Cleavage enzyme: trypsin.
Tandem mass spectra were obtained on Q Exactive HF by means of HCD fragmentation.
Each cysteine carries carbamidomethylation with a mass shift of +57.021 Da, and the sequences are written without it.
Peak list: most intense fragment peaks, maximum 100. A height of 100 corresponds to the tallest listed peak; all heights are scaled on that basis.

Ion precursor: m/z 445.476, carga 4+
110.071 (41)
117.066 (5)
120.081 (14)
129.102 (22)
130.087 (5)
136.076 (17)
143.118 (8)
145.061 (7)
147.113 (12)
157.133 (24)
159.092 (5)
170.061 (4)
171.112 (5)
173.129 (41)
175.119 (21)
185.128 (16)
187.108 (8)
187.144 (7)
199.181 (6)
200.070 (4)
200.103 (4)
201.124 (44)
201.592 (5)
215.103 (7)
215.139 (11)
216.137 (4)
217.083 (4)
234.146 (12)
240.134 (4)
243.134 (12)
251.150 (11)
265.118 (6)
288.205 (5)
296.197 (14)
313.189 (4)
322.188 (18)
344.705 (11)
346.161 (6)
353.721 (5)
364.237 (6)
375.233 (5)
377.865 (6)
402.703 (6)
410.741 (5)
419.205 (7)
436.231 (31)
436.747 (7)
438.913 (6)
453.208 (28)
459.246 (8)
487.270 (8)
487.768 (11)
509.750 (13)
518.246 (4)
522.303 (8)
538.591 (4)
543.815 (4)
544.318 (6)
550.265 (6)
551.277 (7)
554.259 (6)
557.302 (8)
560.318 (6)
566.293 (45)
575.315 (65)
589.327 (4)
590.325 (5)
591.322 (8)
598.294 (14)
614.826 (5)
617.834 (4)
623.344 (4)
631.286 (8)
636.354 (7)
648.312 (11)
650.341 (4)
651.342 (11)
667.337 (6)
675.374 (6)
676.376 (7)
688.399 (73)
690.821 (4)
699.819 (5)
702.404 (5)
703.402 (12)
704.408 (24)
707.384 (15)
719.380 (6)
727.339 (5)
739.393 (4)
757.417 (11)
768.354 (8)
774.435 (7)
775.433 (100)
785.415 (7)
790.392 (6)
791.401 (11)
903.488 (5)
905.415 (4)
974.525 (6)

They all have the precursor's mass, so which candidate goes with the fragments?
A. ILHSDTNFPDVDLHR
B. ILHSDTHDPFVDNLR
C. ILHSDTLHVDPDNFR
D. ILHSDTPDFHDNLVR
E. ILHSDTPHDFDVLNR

C - ILHSDTLHVDPDNFR.

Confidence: firm
Assignments:
566.293 → b5
110.071 → imm H
436.231 → y3
453.208 → internal-LHSD
175.119 → y1
322.188 → y2
598.294 → y10-18^2
120.081 → imm F
648.312 → y5
459.246 → b8^2
631.286 → y5-17
768.354 → y13-17^2
419.205 → y3-17
667.337 → b6
199.181 → a2
364.237 → b3
377.865 → b10^3
699.819 → y12-17^2
614.826 → b11^2
518.246 → y13^3